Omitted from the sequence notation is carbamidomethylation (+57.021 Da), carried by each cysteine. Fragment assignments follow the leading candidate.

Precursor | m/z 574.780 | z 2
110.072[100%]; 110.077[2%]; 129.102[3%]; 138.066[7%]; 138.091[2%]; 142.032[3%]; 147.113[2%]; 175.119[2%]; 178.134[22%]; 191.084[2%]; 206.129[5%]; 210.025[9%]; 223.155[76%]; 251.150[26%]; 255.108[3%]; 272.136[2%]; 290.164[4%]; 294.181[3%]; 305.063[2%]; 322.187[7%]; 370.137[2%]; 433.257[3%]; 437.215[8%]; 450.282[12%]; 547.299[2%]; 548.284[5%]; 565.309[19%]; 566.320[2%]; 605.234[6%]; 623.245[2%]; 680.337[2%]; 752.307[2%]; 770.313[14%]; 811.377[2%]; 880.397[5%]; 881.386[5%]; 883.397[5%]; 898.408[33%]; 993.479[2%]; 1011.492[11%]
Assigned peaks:
ion	m/z
y1 +K	147.11
y2 +F	294.18
y3 +R	450.28
y4 +D	565.31
y5 +D	680.34
y6 +M	811.38
y7 +S	898.41
y8 +I	1011.49
b2 +HI	251.15
y1-H2O	129.10
y3-NH3	433.26
y4-H2O	547.30
y4-NH3	548.28
y7-H2O	880.40
y7-NH3	881.39
y8-H2O	993.48
a2	223.16
int DR	272.14
imm H	110.07
Ranking:
1) HISMDDRFK (secure, 99%)
Modified residues: none | Molecular formula: C49H77N15O15S | Bonds covered: 8 of 8 | Source protein: Kinesin-associated protein 3 (Kifap3, P70188) | Position in protein: 409-417 | Taxon: Mus musculus | Measured neutral mass: 1147.545 Da | Cleavage: one end was not made by the enzyme

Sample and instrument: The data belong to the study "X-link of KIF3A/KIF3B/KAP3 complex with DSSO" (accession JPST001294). Sample source (organism): Mus musculus. Conditions of this sample: material: purified KIF3A/KIF3B/KAP3 protein complex; treatment: cross-linked with DSSO. The enzyme used for digestion was trypsin. Instrument: Q Exactive, HCD.